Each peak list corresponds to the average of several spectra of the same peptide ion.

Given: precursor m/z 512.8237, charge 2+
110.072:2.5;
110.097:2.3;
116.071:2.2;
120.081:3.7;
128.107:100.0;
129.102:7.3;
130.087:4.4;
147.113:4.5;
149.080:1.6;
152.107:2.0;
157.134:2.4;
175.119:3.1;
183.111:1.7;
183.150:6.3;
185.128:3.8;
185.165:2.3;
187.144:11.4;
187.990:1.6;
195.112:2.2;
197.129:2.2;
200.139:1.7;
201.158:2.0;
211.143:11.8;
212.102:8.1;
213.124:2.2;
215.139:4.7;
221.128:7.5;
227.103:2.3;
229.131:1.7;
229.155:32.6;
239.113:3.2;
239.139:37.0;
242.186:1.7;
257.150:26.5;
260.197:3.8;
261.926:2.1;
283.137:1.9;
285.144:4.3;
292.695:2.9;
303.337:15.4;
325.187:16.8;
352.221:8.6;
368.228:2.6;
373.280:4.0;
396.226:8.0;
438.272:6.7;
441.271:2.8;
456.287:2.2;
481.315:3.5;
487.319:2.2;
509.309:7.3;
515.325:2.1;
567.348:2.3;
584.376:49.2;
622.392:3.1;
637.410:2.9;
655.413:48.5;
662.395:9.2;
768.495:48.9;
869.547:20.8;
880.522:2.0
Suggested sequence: [Acetyl]-LTIAPNLLK
Confidence: 99%
Next best: -
Mods: acetylation on the N-terminus
Chemical formula: C48H85N11O13
Explained intensity: 80%
Protein: Transaldolase A (talA, P0A867)
Location: 241-249
Residues the ladder does not order: none
Peak labels:
  147.113 y1
  260.197 y2
  373.280 y3
  487.319 y4
  584.376 y5
  292.695 y5++
  655.413 y6
  768.495 y7
  869.547 y8
  257.150 b2
  441.271 b4
  129.102 y1-H2O
  130.087 y1-NH3
  242.186 y2-H2O
  567.348 y5-NH3
  239.139 b2-H2O
  352.221 b3-H2O
  128.107 a1
  229.155 a2
  157.134 internal-IA-CO
  185.128 internal-IA
  187.144 internal-TI-CO
  197.129 internal-TI-H2O
  212.102 internal-PN
  215.139 internal-TI
  283.137 internal-APN
  325.187 internal-PNL
  396.226 internal-IAPN
  438.272 internal-PNLL

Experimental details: Sample origin: Escherichia coli. Spectra were acquired by HCD fragmentation.